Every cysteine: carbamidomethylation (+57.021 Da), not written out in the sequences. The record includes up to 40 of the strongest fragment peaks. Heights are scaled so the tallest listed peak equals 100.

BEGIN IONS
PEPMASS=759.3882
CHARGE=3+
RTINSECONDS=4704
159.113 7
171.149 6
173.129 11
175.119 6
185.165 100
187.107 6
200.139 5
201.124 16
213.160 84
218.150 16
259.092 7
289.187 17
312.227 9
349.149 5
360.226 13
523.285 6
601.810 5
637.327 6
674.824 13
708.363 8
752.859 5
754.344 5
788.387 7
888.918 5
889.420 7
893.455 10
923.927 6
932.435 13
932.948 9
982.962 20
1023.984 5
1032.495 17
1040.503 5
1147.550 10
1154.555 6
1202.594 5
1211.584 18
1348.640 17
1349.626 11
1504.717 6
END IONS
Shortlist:
  IVVTSSNAGVHGNFGQANYAAAK (high)
Modifications: none | Precursor mass error: +3.6 ppm | Intensity explained: 84% | Source protein: SCP2 domain-containing protein (dhs-28, Q21481) | Residues: 144-166 | Species: Caenorhabditis elegans
Assigned peaks:
- a2, 185.165
- b2, 213.160
- y20(2+), 982.962
- y12, 1211.584
- y13, 1348.640
- y21(2+), 1032.495
- y3, 289.187
- y2, 218.150
- y2-NH3, 201.124
- y4, 360.226
- y13(2+), 674.824
- y19(2+), 932.435
- y9, 893.455
- b3, 312.227
- y7, 708.363
- y16(2+), 788.387
- y18(2+) isotope, 889.420
- y11, 1154.555
- y19-NH3(2+), 923.927
- y6, 637.327
- y15, 1504.717
- y5, 523.285
- y18(2+), 888.918
- y10, 1040.503
- y21-NH3(2+), 1023.984
- ANY internal, 349.149
- y2-H2O, 200.139
- y15(2+), 752.859

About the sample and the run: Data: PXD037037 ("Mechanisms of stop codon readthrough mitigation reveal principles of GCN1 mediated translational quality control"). The study covers Caenorhabditis elegans and Homo sapiens. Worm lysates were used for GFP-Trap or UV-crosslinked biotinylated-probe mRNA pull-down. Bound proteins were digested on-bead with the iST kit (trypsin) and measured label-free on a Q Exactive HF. Proteolysis: trypsin. Mass spectrometer: Q Exactive HF. Fragmentation method: HCD.